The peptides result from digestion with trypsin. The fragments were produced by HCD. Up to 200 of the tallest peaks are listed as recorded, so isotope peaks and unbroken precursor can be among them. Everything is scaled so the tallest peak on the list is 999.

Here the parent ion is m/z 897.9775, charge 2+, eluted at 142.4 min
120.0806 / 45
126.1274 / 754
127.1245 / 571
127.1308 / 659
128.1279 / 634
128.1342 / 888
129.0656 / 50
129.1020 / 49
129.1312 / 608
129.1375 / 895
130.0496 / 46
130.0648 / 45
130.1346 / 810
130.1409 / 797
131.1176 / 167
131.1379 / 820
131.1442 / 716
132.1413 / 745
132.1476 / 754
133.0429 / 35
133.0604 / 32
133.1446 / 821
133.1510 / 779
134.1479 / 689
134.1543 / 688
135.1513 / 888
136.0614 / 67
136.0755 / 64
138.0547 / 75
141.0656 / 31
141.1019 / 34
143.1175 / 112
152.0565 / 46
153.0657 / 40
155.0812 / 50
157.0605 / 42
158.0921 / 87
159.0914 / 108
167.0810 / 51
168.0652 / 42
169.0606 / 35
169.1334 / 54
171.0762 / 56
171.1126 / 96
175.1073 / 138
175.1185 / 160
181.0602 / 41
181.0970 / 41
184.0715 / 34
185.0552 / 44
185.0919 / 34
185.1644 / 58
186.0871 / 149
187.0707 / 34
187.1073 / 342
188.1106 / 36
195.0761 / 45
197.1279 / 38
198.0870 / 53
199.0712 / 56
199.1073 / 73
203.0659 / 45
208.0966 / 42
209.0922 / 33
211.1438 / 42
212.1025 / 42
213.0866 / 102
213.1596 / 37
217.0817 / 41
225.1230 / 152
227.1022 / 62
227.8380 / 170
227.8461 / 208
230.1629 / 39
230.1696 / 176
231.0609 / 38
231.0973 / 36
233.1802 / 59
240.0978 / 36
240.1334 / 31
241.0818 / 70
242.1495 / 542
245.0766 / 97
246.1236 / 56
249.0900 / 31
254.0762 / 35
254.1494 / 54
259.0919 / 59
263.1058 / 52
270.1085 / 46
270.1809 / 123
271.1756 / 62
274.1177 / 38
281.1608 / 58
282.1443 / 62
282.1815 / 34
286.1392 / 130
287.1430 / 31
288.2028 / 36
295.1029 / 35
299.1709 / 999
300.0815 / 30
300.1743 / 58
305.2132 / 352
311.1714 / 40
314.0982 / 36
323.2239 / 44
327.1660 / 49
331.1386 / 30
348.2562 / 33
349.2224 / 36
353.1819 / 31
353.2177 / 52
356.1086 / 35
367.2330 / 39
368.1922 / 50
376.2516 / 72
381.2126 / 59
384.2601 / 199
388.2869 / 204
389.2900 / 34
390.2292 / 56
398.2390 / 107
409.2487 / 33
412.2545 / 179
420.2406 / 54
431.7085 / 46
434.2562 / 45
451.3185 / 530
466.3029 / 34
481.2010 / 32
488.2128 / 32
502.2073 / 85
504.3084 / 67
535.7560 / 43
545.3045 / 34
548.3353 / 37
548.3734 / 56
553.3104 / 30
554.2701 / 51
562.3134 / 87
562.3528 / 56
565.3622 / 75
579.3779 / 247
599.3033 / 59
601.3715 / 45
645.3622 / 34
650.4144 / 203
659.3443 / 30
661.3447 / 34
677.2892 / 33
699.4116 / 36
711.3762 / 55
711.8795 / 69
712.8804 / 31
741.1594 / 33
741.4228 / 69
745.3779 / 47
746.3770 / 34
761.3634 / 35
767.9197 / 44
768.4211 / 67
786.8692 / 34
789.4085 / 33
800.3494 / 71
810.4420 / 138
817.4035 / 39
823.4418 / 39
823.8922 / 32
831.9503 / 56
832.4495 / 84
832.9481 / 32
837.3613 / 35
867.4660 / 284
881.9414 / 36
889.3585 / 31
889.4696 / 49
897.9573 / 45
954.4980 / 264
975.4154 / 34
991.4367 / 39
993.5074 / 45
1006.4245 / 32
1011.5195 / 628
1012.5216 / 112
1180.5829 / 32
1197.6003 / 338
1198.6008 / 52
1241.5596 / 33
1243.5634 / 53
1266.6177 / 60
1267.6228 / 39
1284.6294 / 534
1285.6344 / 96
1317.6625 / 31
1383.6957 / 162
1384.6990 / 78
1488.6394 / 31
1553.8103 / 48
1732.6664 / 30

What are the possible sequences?
LQGIVSWGSGC[Carbamidomethyl]AQK[TMTpro], 0.99

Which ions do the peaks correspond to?
299.1709 b3
129.1375 tag reporter
128.1342 tag reporter
135.1513 tag reporter
133.1446 tag reporter
131.1379 tag reporter
130.1346 tag reporter
130.1409 tag reporter
133.1510 tag reporter
126.1274 tag reporter
132.1476 tag reporter
132.1413 tag reporter
131.1442 tag reporter
134.1479 tag reporter
134.1543 tag reporter
127.1308 tag reporter
128.1279 tag reporter
1011.5195 y7
129.1312 tag reporter
127.1245 tag reporter
242.1495 b2
1284.6294 y9
451.3185 y1
305.2132 cleaved tag
187.1073 int VS
1197.6003 y8
867.4660 y5
954.4980 y6
579.3779 y2
650.4144 y3
384.2601 a4
412.2545 b4
1383.6957 y10
225.1230 b2-NH3
186.0871 int QG
810.4420 y4
270.1809 int GIV
1012.5216 y7 isotope
143.1175 int GI-CO
159.0914 immonium W
398.2390 int QGIV
1285.6344 y9 isotope
171.1126 int GI
158.0921 int QG-CO
1384.6990 y10 isotope
282.1443 b3-NH3
271.1756 a3
1266.6177 y9-H2O
599.3033 y8++
281.1608 b3-H2O
300.1743 b3 isotope
185.1644 int IV-CO
562.3528 y2-NH3
246.1236 int SW-CO
1198.6008 y8 isotope
889.4696 prec-NH3++
1553.8103 y12
993.5074 y7-H2O
823.4418 b8-H2O
1267.6228 y9-H2O isotope
274.1177 int SW
213.1596 int IV
188.1106 int VS isotope
133.0429 immonium C(cam)
331.1386 int SWG